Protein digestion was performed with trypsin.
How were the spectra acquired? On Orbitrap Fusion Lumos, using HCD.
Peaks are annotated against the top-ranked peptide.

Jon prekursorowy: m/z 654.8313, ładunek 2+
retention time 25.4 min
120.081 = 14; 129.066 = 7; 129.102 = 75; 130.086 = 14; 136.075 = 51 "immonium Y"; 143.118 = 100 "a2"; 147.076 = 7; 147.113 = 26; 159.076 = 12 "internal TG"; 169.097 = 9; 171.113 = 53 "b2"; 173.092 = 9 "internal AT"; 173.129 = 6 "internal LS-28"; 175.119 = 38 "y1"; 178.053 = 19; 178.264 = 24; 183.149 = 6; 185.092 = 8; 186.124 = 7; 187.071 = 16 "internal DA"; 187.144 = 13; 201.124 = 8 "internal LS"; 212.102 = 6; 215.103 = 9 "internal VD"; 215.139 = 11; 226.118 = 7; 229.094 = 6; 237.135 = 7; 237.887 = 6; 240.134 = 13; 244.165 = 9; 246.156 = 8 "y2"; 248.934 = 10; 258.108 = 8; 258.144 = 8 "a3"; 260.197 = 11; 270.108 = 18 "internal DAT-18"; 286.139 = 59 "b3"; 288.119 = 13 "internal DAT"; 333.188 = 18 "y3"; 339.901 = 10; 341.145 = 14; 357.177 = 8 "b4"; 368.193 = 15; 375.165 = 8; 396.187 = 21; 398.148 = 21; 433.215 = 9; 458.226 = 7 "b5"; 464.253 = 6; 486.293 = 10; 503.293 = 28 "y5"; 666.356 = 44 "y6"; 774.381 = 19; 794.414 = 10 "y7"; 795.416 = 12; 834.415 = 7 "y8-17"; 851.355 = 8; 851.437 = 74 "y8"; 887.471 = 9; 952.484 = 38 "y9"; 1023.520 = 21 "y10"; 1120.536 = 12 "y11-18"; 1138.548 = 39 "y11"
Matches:
1) AVDATGQYGLSAR	0.99
Mods: none
Error: +0.8 ppm
Backbone bonds with an ion: 10 of 12
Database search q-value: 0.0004
Observed mass: 1307.648 Da
Residues the ladder does not order: A1-V2, G9-L10